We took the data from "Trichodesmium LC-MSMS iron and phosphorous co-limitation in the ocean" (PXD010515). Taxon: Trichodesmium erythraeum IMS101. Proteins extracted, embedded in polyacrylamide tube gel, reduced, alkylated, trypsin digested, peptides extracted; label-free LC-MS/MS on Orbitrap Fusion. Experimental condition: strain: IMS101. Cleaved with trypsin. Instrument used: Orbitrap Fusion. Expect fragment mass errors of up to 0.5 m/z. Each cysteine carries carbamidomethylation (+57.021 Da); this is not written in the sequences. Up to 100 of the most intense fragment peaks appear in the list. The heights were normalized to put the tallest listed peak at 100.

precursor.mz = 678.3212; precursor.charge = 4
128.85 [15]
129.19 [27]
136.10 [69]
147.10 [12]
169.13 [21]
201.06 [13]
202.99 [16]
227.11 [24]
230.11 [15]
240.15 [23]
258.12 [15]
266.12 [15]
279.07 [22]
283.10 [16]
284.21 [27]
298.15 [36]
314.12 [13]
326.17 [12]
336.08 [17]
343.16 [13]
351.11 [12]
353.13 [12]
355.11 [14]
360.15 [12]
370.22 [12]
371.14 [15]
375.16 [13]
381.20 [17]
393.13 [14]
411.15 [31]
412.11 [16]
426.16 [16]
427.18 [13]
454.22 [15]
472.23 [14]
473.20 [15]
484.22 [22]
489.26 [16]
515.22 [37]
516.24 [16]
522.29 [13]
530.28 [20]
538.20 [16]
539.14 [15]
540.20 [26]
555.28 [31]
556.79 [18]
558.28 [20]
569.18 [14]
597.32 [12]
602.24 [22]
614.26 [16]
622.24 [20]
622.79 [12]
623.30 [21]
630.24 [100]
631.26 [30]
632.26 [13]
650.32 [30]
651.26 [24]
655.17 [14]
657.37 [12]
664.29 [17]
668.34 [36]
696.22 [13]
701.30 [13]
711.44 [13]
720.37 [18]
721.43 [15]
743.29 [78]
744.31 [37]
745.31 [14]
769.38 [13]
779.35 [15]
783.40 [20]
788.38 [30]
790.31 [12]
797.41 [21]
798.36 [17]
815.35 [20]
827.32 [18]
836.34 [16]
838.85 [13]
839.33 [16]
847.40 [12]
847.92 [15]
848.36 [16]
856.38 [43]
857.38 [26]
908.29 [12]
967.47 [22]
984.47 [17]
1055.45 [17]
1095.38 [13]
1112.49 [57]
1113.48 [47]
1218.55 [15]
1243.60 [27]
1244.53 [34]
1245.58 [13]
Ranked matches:
1) EKPAELFYDNLM[Oxidation]MGAQLIDCAHK [0.95]
Elemental formula: C118H184N30O37S3
Precursor error: -1.6 ppm
Explained intensity: 45%
Bond coverage: 15 of 22
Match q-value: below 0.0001
From protein: GDP-L-fucose synthase (fcl, Q118X7)
Precursor neutral mass: 2709.256 Da
Fragment annotation: y1 at 147.10, y2 at 284.21, y4 at 515.22, y5 at 630.24, y6 at 743.29, y7 at 856.38, y8 at 984.47, y9 at 1055.45, y10 at 1112.49, y10^2+ at 556.79, y11 at 1243.60, y11^2+ at 622.24, b2 at 258.12, b4 at 426.16, b5 at 555.28, b6 at 668.34, b7 at 815.35, y2-18 at 266.12, y8-17 at 967.47, b2-18 at 240.15, b6-18 at 650.32, b7-18 at 797.41, a2 at 230.11, y3 or b3 at 355.11, Imm-Y at 136.10, y4 isotope at 516.24, y5 isotope at 631.26, y6 isotope at 744.31, y7 isotope at 857.38, y10 isotope at 1113.48